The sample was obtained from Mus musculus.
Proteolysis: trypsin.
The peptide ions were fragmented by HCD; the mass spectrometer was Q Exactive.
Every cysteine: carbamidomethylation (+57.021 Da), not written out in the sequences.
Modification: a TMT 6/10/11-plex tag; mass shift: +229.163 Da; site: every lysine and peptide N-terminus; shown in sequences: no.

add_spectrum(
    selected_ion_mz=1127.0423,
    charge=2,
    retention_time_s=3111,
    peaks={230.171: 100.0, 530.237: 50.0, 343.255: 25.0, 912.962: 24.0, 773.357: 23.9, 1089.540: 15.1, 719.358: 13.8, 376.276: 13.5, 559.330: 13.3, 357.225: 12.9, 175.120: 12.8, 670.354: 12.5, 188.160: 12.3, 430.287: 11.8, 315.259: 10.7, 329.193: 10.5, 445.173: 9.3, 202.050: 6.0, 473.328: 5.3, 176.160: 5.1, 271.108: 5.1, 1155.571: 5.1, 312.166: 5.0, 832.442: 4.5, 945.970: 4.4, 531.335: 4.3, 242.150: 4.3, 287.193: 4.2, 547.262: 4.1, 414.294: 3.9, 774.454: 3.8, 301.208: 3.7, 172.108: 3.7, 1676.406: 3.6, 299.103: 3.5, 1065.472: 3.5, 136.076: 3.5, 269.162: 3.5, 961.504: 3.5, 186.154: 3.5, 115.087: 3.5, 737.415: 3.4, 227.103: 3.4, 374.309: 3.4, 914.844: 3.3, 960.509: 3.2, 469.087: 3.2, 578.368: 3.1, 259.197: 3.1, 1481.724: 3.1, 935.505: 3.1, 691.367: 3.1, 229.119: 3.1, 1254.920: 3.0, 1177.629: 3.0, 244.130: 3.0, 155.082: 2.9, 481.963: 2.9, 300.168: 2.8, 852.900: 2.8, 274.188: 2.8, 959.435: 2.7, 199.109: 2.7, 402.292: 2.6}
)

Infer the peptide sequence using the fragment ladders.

The precursor at m/z 1127.0423, charge 2+, has a neutral mass of 2252.070 Da.

y ions, from the C-terminus, starting at water plus a proton (19.018):
y1 175.120: +156.102 = R
y3 329.193: +154.073 = a gap, perhaps G + P
y(n) 547.262: +218.069 = a gap, perhaps A + M(+15.99), or M + S
y(n) 773.357: +226.095 = a gap, perhaps E + P
y(n) 1065.472: +292.115 = a gap, perhaps E + Y
Last y ion to MH+: 1187.61 = a gap that this step does not resolve

From the N-terminus, the b series, with one proton (1.007) as its origin:
b1 343.255: +342.248 = L/I with the terminal +229.16
b2 430.287: +87.032 = S
b3 559.330: +129.043 = E
b4 719.358: +160.028 = C(+57.02)
b5 832.442: +113.084 = L/I
b6 960.509: +128.067 = Q
b7 1089.540: +129.031 = E

b 1089.540 plus y 1065.472 differs from the neutral mass plus two protons by 99.07 = V

So far the sequence reads LSECLQEV{292.115}{226.095}{218.069}{154.073}R, with masses in place of the unread parts. L stands for leucine or isoleucine, which have the same mass.

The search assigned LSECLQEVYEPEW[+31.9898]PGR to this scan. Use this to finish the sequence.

YE weighs 292.106, for the gap of 292.115.
PE weighs 226.095, for the gap of 226.095.
W[+31.9898] weighs 218.069, for the gap of 218.069.
PG weighs 154.074, for the gap of 154.073.
Whole peptide: calculated 2252.062 Da, measured 2252.070.

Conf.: highly likely
Assignments:
- immonium Y, 136.076
- int. PG, 155.082
- y(1), 175.120
- int. EP-CO, 199.109
- int. EP, 227.103
- int. EV, 229.119
- tag ion, 230.171
- int. LQ, 242.150
- y(3)-NH3, 312.166
- a(1), 315.259
- y(3), 329.193
- b(1), 343.255
- a(2), 402.292
- b(2), 430.287
- int. PEW[+31.9898], 445.173
- y(4)-NH3, 530.237
- a(3), 531.335
- y(4), 547.262
- b(3), 559.330
- a(4), 691.367
- b(4), 719.358
- y(6), 773.357
- b(5), 832.442
- b(6), 960.509
- b(6) 13C, 961.504
- y(8), 1065.472
- b(7), 1089.540